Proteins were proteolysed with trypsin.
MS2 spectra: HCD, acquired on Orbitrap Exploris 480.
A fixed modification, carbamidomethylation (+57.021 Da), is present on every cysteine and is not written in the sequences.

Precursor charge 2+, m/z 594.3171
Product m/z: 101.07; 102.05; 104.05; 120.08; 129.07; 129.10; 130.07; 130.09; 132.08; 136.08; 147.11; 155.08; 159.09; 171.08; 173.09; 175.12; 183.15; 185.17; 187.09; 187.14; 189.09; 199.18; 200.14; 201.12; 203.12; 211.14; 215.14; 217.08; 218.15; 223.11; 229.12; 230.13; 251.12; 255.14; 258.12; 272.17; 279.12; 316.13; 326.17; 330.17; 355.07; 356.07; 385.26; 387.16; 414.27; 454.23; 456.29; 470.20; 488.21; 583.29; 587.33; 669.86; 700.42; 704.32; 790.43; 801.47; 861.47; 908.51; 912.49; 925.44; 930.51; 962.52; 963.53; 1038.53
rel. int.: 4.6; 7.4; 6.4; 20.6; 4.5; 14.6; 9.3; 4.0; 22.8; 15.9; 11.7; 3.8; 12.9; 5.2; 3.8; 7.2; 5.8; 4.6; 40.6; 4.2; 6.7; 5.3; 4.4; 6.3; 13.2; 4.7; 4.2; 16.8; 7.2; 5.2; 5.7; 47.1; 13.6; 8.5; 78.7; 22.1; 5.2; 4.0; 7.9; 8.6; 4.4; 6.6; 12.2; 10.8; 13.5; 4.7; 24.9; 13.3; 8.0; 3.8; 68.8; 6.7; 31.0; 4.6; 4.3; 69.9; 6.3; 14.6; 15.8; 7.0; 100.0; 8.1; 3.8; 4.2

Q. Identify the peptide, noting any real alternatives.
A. AWETIMALPR
Confidence in the match: 0.99
Also possible: none close

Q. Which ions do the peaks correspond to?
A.
ion	m/z
y1+	175.12
y2+	272.17
y3+	385.26
y4+	456.29
y5+	587.33
y6+	700.42
y7+	801.47
y8+	930.51
b2+	258.12
b3+	387.16
b4+	488.21
y2-NH3+	255.14
y8-H2O+	912.49
b4-H2O+	470.20
b5-H2O+	583.29
a2+	230.13
int. LP-CO	183.15
int. TI-CO	187.14
int. LP	211.14
int. TI	215.14
int. WE	316.13
E immonium	102.05
M immonium	104.05
W immonium	159.09

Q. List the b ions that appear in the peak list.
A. b2, b3 and b4.

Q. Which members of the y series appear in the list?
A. y1, y2, y3, y4, y5, y6, y7 and y8.

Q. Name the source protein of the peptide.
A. Sorbitol dehydrogenase, determined experimentally to be required for growth on sorbitol (sorD, Q1M604, Rhizobium johnstonii), residues 250 to 259; number of other genes with the same peptide: 17.